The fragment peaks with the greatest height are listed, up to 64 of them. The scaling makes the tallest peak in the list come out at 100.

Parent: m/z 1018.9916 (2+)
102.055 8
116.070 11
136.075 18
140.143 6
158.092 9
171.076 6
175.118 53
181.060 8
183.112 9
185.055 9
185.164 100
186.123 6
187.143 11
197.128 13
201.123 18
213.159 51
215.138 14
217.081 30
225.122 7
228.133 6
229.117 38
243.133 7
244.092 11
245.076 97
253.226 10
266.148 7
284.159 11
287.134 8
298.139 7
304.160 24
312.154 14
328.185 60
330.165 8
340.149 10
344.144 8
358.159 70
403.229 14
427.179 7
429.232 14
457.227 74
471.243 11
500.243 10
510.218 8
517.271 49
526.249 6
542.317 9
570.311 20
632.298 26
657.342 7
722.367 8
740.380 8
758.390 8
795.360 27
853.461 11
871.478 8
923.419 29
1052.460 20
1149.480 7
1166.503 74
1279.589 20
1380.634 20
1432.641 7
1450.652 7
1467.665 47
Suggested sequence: VIDEISTLNEQYDNVER (99%)
Modified residues: none; Precursor error: -0.6 ppm; Intensity explained: 90%; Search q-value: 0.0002; Order not shown by the fragments: V1-I2
Fragment assignments:
102.055 imm. E
136.075 imm. Y
158.092 y1-NH3
175.118 y1
183.112 int(IS-H2O)
185.164 a2
187.143 int(TL-CO)
197.128 int(TL-H2O)
201.123 int(IS)
213.159 b2
215.138 int(TL)
217.081 int(DE-CO)
225.122 int(EI-H2O)
228.133 int(LN)
229.117 int(ID)
243.133 int(EI)
244.092 int(NE)
245.076 int(DE)
287.134 y2-NH3
304.160 y2
312.154 int(EIS-H2O)
328.185 b3
330.165 int(EIS)
340.149 int(IDE-H2O)
358.159 int(IDE)
403.229 y3
429.232 a4
457.227 b4
471.243 int(IDEI)
500.243 y4-NH3
517.271 y4
542.317 a5
570.311 b5
632.298 y5
657.342 b6
740.380 b7-H2O
758.390 b7
795.360 y6
853.461 b8-H2O
871.478 b8
923.419 y7
1052.460 y8
1149.480 y9-NH3
1166.503 y9
1279.589 y10
1380.634 y11
1467.665 y12

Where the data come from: Source species: Brugia malayi. Sample details: material: microfilariae; time: microfilariae; treatment: PNGase F deglycosylation in 18O water; extract: total tryptic peptides (no enrichment). Cleavage enzyme: trypsin. Instrument and fragmentation method: Q Exactive, HCD.